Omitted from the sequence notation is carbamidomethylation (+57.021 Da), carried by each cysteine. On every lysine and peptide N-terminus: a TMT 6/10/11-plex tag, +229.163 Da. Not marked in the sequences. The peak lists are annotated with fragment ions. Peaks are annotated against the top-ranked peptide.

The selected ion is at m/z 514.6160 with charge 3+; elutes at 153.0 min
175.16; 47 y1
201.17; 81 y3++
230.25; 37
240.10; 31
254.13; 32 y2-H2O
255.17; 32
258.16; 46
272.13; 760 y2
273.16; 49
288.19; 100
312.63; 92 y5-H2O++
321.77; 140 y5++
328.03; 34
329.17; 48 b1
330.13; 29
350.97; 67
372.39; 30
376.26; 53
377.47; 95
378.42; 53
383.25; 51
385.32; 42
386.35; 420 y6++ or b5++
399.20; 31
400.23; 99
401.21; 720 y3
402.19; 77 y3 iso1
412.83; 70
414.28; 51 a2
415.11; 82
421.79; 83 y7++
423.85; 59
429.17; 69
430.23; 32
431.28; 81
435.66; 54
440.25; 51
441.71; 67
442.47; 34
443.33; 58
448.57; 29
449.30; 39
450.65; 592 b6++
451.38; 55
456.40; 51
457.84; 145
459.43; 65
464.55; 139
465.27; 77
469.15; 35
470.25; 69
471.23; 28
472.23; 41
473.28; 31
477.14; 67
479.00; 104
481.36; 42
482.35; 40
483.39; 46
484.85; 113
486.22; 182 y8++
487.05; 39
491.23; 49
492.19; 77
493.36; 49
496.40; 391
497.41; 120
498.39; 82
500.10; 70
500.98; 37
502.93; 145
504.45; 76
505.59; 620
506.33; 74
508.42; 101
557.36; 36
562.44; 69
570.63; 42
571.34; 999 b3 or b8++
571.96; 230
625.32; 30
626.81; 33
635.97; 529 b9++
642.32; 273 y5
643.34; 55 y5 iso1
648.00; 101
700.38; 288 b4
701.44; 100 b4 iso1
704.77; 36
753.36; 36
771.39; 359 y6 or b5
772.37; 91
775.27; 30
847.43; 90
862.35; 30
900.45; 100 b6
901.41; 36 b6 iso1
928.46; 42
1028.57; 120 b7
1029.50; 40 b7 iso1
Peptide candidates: {"VLEEAEQLEPR": 0.99}
Chemical formula: C64[13C]4H113N16[15N]O23; Calculated monoisotopic mass: 1540.8300 Da; Error: -2.5 ppm; Backbone bonds with an ion: 8 of 10; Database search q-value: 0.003; Measured neutral mass: 1540.826 Da; Cleavage: one end was not made by the enzyme; Stretches of unproven order: L2-E3, A5-E6

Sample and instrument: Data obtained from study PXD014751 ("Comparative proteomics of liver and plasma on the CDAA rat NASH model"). The analysed material came from Rattus norvegicus. Conditions of this sample: strain: Han Wistar (RjHan:WI); time: 12 weeks on diet; diet: CDAA and CSAA animals mixed in one TMT plex. The digest was prepared with trypsin. Instrument: Orbitrap Fusion Lumos (fragmentation by CID). Fragment tolerance: 0.5 m/z.